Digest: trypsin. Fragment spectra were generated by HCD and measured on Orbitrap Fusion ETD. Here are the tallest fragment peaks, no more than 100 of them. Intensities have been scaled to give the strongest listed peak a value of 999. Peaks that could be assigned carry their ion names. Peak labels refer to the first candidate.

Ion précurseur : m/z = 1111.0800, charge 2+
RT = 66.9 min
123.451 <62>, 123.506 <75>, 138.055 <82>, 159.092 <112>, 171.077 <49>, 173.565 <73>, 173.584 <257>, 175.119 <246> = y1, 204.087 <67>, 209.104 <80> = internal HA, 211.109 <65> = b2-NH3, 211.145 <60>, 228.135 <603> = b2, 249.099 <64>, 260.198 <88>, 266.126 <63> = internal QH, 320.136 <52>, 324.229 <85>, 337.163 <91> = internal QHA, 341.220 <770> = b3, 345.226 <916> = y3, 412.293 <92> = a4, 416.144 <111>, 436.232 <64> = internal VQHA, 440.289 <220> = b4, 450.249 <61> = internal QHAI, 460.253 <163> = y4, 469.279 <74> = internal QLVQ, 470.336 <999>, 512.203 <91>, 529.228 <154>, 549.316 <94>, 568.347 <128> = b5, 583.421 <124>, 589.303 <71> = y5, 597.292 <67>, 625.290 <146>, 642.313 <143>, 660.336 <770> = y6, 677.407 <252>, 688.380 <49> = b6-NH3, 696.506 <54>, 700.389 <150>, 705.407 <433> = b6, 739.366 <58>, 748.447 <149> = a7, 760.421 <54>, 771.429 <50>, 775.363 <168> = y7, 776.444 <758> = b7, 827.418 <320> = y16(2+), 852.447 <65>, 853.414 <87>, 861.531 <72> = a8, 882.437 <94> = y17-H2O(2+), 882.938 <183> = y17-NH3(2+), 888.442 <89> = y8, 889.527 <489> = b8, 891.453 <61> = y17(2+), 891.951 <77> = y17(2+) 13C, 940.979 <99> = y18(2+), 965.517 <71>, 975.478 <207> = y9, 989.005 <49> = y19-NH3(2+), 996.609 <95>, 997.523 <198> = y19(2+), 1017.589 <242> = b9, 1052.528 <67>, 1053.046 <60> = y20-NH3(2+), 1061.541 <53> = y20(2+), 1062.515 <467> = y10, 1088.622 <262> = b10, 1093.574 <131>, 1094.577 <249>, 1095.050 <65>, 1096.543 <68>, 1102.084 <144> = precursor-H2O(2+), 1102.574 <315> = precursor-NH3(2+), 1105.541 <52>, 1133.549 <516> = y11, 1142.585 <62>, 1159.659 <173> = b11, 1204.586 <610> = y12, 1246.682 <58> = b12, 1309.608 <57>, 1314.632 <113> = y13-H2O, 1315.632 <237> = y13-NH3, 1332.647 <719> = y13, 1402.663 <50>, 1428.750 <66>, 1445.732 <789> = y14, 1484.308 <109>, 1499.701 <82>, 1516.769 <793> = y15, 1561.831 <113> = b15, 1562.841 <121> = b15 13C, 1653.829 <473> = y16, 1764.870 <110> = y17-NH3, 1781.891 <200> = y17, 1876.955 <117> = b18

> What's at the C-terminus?
R = arginine.

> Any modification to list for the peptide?
No, none to report.

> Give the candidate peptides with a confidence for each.
VQLVQHAIQAASSIDAEDGLR
Est. probability: 99%

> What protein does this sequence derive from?
ER degradation-enhancing alpha-mannosidase-like protein 3 (Edem3, Q2HXL6), residues 608 to 628.

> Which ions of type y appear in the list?
y1, y3, y4, y5, y6, y7, y8, y9, y10, y11, y12, y13, y14, y15, y16, y17, y18, y19 and y20.

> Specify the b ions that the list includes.
b2, b3, b4, b5, b6, b7, b8, b9, b10, b11, b12, b15 and b18.

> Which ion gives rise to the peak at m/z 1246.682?
m/z: 1246.682 | Ion: b12 | Description: the first 12 residues (VQLVQHAIQAAS), charge 1+